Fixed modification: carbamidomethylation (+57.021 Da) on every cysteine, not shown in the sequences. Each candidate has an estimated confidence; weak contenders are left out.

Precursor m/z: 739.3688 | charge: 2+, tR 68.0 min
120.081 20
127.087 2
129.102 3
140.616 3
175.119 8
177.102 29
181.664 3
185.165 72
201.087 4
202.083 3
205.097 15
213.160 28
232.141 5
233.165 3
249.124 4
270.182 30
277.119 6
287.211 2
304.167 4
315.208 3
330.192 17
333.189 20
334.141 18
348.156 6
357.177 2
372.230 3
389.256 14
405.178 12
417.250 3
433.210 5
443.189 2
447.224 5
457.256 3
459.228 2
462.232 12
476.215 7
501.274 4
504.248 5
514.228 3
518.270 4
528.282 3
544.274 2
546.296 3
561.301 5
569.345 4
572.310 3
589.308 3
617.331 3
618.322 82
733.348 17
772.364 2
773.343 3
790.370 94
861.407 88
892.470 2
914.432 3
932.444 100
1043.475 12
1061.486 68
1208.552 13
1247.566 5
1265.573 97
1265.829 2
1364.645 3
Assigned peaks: immonium F (120.08); y1 (175.12); GF-28 internal (177.10); a2 (185.17); EA internal (201.09); GF internal (205.10); b2 (213.16); y2 (232.14); FE-28 internal (249.12); b3 (270.18); FE internal (277.12); VGF internal (304.17); y3 (333.19); GFE internal (334.14); FEA internal (348.16); a4 (389.26); GFEA internal (405.18); b4 (417.25); VGFE internal (433.21); y4 (462.23); b5-18 (528.28); y5-17 (544.27); b5 (546.30); y5 (561.30); b6 (617.33); y6 (618.32); y7 (733.35); y8-18 (772.36); y8-17 (773.34); y8 (790.37); y9 (861.41); y10-18 (914.43); y10 (932.44); y11-18 (1043.48); y11 (1061.49); y12 (1208.55); y13-18 (1247.57); y13 (1265.57); y14 (1364.65)
Candidate: LVGFEAAGDGVETGR, probability 0.99
Mods: none
Elemental formula: C63H100N18O23
Calculated monoisotopic mass: 1476.7209 Da
Mass error: +1.5 ppm
Bond coverage: 14 of 14
Protein match: Tryptophan synthase beta chain (trpB, P9WFX9)
Stretches of unproven order: none

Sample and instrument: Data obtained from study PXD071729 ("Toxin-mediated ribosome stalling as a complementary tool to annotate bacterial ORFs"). The sample material stems from Mycobacterium tuberculosis H37Rv. Protease for the digest: trypsin. Note that the instrument was Orbitrap Eclipse.